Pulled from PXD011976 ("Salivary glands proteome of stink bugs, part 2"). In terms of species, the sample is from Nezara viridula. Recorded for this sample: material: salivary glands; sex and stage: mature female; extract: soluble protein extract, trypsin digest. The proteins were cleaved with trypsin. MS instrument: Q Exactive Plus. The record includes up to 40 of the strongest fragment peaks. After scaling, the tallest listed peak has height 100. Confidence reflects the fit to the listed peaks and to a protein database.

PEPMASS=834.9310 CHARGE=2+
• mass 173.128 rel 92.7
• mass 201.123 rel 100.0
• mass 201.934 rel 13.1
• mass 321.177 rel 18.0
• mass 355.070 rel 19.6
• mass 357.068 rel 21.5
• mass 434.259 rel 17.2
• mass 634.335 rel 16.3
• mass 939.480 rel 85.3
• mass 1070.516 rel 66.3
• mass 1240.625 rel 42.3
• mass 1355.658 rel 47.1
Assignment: TVIDGLMSAFAEISSK
How sure: 0.99
Modifications: none
Theoretical neutral mass: 1667.8440 Da
Precursor error: +2.1 ppm
Share of listed intensity explained: 90%
From protein: Globin domain-containing protein (NEZAVI_LOCUS2540, A0A9P0EAU9)
Location: 144-159
Organism: Nezara viridula
Observed mass: 1667.847 Da
Order not fixed by the main ion series: T1-V2, G5-L6, S8-F10, A11-E12, S14-K16
Peak labels: 173.128 a2, 201.123 b2, 321.177 y3, 434.259 y4, 634.335 y6, 939.480 y9, 1070.516 y10, 1240.625 y12, 1355.658 y13